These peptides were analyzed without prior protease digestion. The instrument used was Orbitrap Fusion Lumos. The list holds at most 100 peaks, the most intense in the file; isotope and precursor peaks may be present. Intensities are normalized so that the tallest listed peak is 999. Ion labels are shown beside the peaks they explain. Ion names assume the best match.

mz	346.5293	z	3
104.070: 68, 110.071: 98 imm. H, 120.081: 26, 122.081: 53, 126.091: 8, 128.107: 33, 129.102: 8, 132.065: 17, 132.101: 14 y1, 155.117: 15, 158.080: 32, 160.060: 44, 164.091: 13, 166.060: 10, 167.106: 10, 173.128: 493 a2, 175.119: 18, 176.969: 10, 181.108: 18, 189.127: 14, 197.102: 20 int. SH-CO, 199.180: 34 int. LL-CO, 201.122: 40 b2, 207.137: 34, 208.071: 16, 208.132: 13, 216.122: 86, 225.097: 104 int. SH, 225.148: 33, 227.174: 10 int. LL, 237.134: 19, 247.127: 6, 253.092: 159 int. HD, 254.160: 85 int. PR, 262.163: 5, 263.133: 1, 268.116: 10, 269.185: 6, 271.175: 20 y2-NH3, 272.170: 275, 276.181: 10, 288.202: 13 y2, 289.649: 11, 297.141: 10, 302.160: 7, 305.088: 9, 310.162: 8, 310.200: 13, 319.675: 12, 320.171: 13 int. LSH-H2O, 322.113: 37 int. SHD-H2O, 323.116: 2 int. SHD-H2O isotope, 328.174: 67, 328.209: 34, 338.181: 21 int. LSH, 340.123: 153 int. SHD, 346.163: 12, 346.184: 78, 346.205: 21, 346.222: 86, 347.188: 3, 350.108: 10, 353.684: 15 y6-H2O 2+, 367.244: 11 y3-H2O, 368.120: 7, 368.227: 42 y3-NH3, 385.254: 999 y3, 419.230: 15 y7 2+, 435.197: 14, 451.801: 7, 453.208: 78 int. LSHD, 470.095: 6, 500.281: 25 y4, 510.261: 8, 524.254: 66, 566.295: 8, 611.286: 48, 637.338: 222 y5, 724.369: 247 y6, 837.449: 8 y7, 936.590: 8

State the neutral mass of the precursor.
Take the m/z, subtract 1.00728, multiply what remains by 3, and you get 1036.566 Da.

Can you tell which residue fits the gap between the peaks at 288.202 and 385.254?
A difference of 97.052 is observed; it matches proline (P), residue mass 97.053.

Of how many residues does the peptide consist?
9 amino acid residues.

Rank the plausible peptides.
SLLSHDPRL, probability 0.99

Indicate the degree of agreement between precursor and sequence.
Calc. m/z 346.5295, error -0.5 ppm.

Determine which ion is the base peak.
The peak at m/z 385.254 is y3: the last 3 residues (PRL), charge 1+.

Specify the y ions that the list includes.
y1, y2, y3, y4, y5, y6 and y7.